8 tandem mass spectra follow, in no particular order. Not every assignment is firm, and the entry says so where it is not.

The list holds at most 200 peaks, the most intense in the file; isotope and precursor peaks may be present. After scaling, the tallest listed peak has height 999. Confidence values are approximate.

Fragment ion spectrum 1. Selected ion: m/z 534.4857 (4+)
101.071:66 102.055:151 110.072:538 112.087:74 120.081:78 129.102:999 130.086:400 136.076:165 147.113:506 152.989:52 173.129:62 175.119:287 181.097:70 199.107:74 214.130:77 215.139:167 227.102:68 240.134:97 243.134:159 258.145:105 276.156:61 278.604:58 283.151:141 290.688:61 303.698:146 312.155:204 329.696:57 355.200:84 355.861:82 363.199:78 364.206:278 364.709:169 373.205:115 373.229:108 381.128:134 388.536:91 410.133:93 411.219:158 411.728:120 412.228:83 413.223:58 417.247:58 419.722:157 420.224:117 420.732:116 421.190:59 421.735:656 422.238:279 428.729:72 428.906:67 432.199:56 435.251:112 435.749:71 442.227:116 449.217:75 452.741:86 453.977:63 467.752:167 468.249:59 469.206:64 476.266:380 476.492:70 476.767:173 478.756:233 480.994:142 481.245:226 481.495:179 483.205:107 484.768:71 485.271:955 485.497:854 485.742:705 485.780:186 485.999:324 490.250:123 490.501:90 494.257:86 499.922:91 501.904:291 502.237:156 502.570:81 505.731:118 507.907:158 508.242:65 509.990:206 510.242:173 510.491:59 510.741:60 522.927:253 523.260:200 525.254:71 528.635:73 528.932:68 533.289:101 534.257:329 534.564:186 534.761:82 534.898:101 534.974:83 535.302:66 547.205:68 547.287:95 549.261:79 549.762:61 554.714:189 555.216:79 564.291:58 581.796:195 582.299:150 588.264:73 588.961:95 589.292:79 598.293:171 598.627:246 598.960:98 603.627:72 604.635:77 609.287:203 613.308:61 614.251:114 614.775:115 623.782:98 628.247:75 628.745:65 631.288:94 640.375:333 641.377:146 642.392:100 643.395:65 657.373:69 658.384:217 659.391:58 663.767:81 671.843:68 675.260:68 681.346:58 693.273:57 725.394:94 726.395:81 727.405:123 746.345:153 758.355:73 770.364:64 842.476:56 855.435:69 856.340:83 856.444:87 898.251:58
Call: unassigned

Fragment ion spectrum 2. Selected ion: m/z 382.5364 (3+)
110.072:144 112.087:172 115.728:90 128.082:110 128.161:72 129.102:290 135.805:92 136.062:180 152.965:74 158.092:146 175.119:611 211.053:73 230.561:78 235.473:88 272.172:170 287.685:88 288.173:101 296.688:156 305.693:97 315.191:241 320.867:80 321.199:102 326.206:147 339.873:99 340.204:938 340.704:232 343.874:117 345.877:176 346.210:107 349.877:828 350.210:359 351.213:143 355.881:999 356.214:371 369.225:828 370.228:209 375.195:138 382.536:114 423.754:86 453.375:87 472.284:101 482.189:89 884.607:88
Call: SPLRRS(ph)PPR
Estimated confidence: moderate
Other possibilities: S(ph)PLRRSPPR, very low
The site of the modification is ambiguous.
Protein: RNA-binding protein 14 (RBM14, Q96PK6) | Residues: 215-223
Peak assignments (first sequence):
175.119 y1
272.172 y2
369.225 y3
305.693 b5++
158.092 y1-NH3
351.213 y3-H2O
296.688 b5-H2O++
340.204 b6-H3PO4++
349.877 precursor-H3PO4+++
382.536 precursor+++
112.087 imm R-NH3
340.704 b6-H3PO4++ iso1
350.210 precursor-H3PO4+++ iso1
370.228 y3 iso1

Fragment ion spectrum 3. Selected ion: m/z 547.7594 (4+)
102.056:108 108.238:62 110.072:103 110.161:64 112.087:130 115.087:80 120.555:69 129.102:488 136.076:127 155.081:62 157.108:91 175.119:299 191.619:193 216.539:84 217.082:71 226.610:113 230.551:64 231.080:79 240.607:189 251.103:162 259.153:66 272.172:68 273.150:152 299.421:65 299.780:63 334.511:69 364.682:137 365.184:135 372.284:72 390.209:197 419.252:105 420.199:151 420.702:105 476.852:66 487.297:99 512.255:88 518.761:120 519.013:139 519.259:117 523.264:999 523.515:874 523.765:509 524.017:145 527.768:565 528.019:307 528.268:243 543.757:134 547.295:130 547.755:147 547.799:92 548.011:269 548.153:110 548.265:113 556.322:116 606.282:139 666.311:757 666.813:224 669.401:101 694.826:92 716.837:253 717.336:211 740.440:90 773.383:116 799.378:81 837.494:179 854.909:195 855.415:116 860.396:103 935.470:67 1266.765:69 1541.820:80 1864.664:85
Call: RRS(ph)YLTPVRDEESESQR
Estimated confidence: very high
PTMs: phosphorylation on S3 | Precursor mass error: +0.7 ppm | Protein: Protein phosphatase 1 regulatory subunit 12A (PPP1R12A, O14974) | Residues: 666-682
Peak assignments:
175.119 y1
390.209 y3
606.282 y5
666.311 y11++
716.837 y12++
773.383 y13++
854.909 y14++
157.108 b2++
240.607 b3++
191.619 b3-H3PO4++
273.150 b4-H3PO4++
420.199 b6-H2O++
556.322 b9-H3PO4++
523.264 precursor-H3PO4++++
547.755 precursor++++
217.082 internal ES
102.056 imm E
112.087 imm R-NH3
136.076 imm Y
420.702 b6-H2O++ iso1
523.515 precursor-H3PO4++++ iso1
523.765 precursor-H3PO4++++ iso2
524.017 precursor-H3PO4++++ iso3
548.011 precursor++++ iso1
548.265 precursor++++ iso2
666.813 y11++ iso1
717.336 y12++ iso1
855.415 y14++ iso1

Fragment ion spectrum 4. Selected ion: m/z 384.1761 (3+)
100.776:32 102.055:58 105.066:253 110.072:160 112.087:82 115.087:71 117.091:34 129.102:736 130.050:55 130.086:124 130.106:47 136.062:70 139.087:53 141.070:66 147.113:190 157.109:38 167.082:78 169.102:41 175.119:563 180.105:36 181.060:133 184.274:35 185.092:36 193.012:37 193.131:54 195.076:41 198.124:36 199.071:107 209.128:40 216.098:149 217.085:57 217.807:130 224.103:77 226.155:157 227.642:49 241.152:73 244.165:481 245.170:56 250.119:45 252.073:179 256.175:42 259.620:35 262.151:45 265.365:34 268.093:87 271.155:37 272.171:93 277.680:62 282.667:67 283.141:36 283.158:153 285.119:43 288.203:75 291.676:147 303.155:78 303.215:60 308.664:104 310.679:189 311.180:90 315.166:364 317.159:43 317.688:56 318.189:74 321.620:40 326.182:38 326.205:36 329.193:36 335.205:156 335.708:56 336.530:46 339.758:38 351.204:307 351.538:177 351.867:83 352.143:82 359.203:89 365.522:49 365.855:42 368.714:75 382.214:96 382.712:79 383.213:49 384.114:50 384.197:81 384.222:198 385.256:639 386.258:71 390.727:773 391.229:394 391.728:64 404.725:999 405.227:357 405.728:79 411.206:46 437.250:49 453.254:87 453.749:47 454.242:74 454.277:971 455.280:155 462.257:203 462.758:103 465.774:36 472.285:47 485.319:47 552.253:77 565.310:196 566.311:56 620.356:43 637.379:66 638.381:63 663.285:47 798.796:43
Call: unassigned

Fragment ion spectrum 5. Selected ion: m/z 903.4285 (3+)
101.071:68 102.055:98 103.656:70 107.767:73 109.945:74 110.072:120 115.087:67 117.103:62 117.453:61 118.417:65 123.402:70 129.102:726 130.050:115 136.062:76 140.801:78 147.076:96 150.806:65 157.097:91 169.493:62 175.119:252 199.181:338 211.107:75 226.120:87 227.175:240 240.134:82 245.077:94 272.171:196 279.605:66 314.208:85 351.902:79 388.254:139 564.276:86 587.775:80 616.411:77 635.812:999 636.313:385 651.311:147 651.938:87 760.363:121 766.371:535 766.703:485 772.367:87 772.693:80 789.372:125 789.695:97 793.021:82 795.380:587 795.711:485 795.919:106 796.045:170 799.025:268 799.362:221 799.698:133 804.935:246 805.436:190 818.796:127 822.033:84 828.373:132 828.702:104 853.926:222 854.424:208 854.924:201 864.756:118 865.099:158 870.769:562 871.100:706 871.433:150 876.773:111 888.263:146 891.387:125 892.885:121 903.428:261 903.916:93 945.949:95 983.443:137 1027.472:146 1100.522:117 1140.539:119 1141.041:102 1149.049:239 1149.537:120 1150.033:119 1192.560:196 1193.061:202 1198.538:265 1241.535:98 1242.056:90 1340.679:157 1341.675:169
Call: no reliable match

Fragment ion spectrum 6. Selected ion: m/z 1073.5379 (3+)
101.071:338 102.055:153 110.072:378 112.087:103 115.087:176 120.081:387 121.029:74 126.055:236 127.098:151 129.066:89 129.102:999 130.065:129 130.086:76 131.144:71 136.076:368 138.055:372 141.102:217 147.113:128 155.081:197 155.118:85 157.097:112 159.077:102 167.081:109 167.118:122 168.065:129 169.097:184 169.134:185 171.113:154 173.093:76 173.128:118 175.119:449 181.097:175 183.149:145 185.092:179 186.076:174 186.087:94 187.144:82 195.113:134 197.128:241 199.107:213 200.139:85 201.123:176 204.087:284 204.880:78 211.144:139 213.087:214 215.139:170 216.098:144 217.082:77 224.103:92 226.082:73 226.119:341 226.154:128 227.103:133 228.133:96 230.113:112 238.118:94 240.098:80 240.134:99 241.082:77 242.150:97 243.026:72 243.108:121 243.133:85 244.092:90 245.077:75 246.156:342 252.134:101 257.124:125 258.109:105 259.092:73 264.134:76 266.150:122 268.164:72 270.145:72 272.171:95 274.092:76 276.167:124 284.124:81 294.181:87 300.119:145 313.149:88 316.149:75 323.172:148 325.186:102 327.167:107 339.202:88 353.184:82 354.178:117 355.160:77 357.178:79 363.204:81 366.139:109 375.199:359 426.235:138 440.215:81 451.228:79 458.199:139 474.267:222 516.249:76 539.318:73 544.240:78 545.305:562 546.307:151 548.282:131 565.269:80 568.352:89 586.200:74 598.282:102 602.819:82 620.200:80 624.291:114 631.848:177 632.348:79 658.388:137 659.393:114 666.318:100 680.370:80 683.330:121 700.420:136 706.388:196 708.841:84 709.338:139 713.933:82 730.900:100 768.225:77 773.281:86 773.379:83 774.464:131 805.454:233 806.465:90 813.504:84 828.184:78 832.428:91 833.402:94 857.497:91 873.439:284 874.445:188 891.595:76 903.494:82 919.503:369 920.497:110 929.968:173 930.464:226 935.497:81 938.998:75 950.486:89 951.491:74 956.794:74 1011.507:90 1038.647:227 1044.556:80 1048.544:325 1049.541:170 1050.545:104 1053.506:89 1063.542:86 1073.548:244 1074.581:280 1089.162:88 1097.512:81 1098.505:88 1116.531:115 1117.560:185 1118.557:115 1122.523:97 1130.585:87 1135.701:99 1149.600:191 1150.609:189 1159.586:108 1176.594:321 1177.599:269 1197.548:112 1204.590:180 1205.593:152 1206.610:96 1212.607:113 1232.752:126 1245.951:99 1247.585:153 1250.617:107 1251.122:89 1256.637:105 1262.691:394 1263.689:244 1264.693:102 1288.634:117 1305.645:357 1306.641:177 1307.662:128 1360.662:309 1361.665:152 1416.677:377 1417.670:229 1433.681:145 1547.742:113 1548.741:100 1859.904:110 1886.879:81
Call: KAPLHNLT(ph)YELPTLNQEQENFLAVEAR
Estimated confidence: very high
PTMs: phosphorylation on T8 | Precursor mass error: +3.4 ppm | Protein: Mis18-binding protein 1 (MIS18BP1, Q6P0N0) | Residues: 211-237
Peak assignments:
175.119 y1
246.156 y2
375.199 y3
474.267 y4
545.305 y5
658.388 y6
805.454 y7
919.503 y8
1048.544 y9
1176.594 y10
1305.645 y11
1547.742 y13
929.968 y16++
200.139 b2
774.464 b7
1247.585 b10
624.291 b10++
1360.662 b11
1159.586 y10-NH3
1416.677 y12-NH3
708.841 y12-NH3++
197.128 b4-NH3++
857.497 b8-H3PO4
1149.600 b10-H3PO4
1262.691 b11-H3PO4
631.848 b11-H3PO4++
680.370 b12-H3PO4++
730.900 b13-H3PO4++
1073.548 precursor+++
426.235 internal PTLN
683.330 internal PTLNQE
101.071 imm Q
102.055 imm E
110.072 imm H
112.087 imm R-NH3
120.081 imm F
136.076 imm Y
546.307 y5 iso1
632.348 b11-H3PO4++ iso1
659.393 y6 iso1
709.338 y12-NH3++ iso1
806.465 y7 iso1
920.497 y8 iso1
930.464 y16++ iso1
1049.541 y9 iso1
1050.545 y9 iso2
1150.609 b10-H3PO4 iso1
1177.599 y10 iso1
1263.689 b11-H3PO4 iso1
1264.693 b11-H3PO4 iso2
1306.641 y11 iso1
1307.662 y11 iso2
1361.665 b11 iso1
1417.670 y12-NH3 iso1
1548.741 y13 iso1

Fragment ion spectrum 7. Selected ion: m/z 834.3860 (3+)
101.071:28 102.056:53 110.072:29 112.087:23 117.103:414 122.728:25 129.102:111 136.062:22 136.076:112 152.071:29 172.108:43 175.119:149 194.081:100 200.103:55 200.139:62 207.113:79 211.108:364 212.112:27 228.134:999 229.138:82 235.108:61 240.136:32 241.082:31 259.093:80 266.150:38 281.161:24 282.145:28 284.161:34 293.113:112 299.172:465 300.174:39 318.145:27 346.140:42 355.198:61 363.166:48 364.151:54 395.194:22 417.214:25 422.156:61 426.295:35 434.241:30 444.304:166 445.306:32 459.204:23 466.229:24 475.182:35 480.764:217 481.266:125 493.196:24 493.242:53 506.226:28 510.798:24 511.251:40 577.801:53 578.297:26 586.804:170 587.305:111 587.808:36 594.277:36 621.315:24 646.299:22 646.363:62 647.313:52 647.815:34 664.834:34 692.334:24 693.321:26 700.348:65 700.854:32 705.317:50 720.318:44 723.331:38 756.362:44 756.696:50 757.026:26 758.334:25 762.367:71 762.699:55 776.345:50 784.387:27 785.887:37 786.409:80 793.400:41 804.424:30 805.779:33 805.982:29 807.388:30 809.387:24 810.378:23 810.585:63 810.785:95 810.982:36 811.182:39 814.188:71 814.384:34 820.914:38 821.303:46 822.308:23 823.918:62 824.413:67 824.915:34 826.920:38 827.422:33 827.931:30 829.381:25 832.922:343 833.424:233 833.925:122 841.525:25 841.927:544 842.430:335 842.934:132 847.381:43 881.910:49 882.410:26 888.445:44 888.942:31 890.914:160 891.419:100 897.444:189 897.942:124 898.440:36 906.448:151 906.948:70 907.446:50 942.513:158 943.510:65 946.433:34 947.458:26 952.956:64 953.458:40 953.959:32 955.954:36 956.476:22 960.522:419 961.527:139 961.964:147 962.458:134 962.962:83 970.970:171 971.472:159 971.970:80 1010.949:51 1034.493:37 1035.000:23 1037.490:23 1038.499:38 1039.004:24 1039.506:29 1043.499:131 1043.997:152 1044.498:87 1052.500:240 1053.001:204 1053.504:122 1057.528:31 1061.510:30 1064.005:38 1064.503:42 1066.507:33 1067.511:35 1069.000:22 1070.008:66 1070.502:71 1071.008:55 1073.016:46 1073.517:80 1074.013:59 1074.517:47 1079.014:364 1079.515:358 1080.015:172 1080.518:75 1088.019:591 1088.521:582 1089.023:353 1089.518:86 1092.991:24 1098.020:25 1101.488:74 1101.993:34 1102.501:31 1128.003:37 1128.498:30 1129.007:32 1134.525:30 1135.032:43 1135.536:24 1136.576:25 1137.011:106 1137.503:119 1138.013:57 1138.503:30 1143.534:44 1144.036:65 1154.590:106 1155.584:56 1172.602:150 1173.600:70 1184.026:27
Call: no confident match

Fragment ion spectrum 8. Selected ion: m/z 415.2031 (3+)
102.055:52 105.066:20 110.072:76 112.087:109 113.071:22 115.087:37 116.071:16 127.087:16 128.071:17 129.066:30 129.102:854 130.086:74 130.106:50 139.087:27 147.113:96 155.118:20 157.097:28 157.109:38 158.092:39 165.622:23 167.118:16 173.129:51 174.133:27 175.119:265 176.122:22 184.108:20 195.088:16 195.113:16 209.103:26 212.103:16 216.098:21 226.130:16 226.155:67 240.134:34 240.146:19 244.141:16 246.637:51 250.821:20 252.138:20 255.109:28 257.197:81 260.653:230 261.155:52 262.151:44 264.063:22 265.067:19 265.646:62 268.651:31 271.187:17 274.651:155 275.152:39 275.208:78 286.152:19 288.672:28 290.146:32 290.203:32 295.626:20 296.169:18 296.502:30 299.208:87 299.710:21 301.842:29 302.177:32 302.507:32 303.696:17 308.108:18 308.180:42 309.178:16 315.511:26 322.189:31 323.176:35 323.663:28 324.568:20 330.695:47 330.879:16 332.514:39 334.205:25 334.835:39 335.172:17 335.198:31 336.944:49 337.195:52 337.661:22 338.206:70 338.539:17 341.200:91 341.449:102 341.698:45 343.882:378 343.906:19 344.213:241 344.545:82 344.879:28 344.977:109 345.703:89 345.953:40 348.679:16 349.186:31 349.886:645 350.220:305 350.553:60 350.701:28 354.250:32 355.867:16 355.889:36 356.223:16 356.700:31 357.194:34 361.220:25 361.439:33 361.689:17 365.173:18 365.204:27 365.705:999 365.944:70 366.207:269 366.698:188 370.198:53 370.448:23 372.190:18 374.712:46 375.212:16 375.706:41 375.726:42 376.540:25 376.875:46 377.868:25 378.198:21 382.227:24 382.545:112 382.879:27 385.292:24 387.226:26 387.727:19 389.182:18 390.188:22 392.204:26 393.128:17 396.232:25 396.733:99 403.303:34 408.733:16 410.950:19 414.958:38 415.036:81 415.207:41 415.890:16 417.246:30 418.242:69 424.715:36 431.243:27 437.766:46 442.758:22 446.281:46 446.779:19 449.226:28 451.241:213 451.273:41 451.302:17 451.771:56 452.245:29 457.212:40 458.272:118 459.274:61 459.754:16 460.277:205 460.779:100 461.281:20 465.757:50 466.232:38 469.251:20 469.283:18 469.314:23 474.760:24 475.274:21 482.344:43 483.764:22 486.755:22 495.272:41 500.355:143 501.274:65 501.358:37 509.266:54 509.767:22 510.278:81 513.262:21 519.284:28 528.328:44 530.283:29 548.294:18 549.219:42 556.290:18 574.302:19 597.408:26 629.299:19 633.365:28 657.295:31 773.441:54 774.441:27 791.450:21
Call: no confident match

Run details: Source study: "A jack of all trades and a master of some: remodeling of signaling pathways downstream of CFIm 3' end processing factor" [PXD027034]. Sample from Homo sapiens. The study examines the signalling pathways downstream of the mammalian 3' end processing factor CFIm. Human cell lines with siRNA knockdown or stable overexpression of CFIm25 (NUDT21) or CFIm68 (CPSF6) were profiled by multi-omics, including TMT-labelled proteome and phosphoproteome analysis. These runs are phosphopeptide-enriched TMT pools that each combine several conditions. The instrument was Q Exactive HF.